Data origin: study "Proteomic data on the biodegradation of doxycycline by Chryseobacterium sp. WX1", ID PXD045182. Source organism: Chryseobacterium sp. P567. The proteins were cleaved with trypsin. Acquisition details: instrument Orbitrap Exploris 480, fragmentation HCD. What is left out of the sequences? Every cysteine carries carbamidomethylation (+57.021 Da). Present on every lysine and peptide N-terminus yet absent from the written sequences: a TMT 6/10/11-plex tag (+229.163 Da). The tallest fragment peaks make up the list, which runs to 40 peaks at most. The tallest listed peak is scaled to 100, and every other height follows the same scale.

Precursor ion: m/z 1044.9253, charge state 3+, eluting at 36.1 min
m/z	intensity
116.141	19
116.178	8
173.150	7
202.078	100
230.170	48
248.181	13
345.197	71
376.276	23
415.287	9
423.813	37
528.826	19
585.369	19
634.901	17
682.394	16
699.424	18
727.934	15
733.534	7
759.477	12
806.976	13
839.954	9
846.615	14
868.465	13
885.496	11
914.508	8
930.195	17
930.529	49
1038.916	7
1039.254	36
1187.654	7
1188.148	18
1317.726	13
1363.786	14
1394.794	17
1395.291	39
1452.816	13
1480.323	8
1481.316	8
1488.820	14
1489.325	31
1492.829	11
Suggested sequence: N(+0.98)GKPVTIVEGWEGSEEDLKK, probability 0.99
Modifications: deamidation on N1 | Monoisotopic mass: 3131.7526 Da | Precursor neutral mass: 3131.754 Da
Explained peaks: 230.170 is tag ion | 345.197 is b1 | 376.276 is y1 | 415.287 is internal GK | 423.813 is y3 2+ | 528.826 is b6 2+ | 585.369 is b7 2+ | 634.901 is b8 2+ | 682.394 is y8 2+ | 699.424 is b9 2+ | 727.934 is b10 2+ | 733.534 is y2 | 759.477 is b3 | 839.954 is y10 2+ | 846.615 is y3 | 868.465 is y11 2+ | 885.496 is b12 2+ | 930.195 is y19 3+ | 930.529 is y19 3+ isotope | 1038.916 is parent-H2O 3+ | 1039.254 is parent-NH3 3+ | 1187.654 is y17 2+ | 1188.148 is y17 2+ isotope | 1363.786 is y8 | 1394.794 is y19 2+ | 1395.291 is y19 2+ isotope | 1492.829 is y9